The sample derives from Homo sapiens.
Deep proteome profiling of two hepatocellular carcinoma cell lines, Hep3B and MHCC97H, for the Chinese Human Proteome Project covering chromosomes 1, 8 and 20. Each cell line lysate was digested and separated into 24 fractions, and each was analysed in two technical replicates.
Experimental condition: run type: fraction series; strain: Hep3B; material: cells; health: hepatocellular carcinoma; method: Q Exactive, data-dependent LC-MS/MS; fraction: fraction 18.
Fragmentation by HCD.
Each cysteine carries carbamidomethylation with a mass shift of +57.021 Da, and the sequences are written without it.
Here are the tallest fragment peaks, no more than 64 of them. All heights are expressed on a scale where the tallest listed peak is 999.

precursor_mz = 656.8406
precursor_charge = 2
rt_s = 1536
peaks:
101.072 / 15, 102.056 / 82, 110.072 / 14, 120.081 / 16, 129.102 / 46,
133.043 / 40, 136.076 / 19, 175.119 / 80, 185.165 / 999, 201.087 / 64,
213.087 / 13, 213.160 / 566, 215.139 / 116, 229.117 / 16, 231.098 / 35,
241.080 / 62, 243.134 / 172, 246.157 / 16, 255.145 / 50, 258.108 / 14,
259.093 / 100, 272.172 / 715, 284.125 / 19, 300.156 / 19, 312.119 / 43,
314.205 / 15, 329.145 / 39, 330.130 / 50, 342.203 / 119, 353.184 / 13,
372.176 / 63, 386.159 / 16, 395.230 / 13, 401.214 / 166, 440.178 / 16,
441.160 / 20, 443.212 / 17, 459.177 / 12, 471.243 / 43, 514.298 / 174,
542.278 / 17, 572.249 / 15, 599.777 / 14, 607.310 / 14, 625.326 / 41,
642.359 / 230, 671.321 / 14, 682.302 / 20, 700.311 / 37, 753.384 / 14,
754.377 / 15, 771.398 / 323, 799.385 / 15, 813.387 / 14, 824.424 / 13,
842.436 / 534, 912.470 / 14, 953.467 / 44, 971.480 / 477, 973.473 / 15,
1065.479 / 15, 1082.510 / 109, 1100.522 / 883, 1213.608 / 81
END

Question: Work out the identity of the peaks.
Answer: 175.119 -> y1, 272.172 -> y2, 401.214 -> y3, 514.298 -> y4, 642.359 -> y5, 771.398 -> y6, 842.436 -> y7, 971.480 -> y8, 1100.522 -> y9, 1213.608 -> y10, 607.310 -> y10++, 213.160 -> b2, 342.203 -> b3, 471.243 -> b4, 542.278 -> b5, 671.321 -> b6, 799.385 -> b7, 912.470 -> b8, 255.145 -> y2-NH3, 625.326 -> y5-NH3, 753.384 -> y6-H2O, 754.377 -> y6-NH3, 824.424 -> y7-H2O, 953.467 -> y8-H2O, 1082.510 -> y9-H2O, 185.165 -> a2, 314.205 -> a3, 201.087 -> EA internal, 215.139 -> LE-CO internal, 231.098 -> EE-CO internal, 241.080 -> EE-H2O internal, 243.134 -> LE internal, 258.108 -> EQ internal, 259.093 -> EE internal, 312.119 -> EEA-H2O internal, 329.145 -> AEQ internal, 330.130 -> EEA internal, 372.176 -> LEE internal, 443.212 -> LEEA internal, 101.072 -> immonium Q, 102.056 -> immonium E

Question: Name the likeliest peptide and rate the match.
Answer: VLEEAEQLEPR (confidence 0.99)

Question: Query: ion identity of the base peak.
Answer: m/z 185.165 corresponds to a2, i.e. the first 2 residues (VL), charge 1+, minus CO.

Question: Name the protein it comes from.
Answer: Pre-mRNA-splicing factor 38A (PRPF38A, Q8NAV1), residues 170 to 180.

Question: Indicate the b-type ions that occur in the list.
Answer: b2, b3, b4, b5, b6, b7 and b8.

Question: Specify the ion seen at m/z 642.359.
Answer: You are looking at y5 at m/z 642.359, which corresponds to the last 5 residues (QLEPR), charge 1+.